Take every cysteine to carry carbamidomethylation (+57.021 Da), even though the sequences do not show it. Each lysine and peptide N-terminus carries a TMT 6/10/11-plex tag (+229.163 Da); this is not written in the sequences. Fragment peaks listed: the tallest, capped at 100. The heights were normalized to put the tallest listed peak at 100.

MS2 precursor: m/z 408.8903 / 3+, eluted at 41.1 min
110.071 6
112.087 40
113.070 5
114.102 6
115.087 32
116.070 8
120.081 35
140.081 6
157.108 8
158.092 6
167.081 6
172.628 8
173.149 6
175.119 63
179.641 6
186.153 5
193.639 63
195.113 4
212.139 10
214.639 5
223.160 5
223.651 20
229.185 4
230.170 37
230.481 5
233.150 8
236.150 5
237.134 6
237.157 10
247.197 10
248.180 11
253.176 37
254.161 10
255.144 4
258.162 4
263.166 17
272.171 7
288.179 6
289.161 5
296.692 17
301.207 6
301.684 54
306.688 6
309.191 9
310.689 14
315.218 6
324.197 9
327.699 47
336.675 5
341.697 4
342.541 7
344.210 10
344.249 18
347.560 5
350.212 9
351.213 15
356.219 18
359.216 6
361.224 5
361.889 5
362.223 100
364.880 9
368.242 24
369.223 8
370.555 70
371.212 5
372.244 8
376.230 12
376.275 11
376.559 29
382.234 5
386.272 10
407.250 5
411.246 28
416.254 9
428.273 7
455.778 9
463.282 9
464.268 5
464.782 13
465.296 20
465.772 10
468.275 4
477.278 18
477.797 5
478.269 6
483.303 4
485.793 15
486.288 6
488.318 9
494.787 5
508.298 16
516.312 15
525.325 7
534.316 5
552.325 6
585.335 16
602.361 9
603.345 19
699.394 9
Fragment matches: b1^2 (193.639); y1 (175.119); b3-98^2 (301.684); immonium R-17 (112.087); tag ion (230.170); immonium F (120.081); y3-17 (411.246); y4^2 (263.166); y4-17 (508.298); int. PPR (351.213); b2-17 (516.312); p-98^3 (376.230); b1 (386.272); b3-98 (602.361); b4-98^2 (350.212); y1-18 (157.108); y4 (525.325); y3 (428.273); y1-17 (158.092); y3^2 (214.639); y6-98^2 (371.212)
Possible identities:
  RFS[+79.9663]PPRR, 95%
Calculated mass: 1223.6491 Da; Explained intensity: 33%; Backbone bonds with an ion: 4 of 6; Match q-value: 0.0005; Protein match: RNA-binding protein with serine-rich domain 1 (RNPS1, Q15287); Protein positions: 249-255; Species: Homo sapiens; Precursor neutral mass: 1223.649 Da

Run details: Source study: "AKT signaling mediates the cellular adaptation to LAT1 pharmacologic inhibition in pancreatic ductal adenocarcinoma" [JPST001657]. Sample source (organism): Homo sapiens. The sample was digested using trypsin. Note that the instrument was Q Exactive.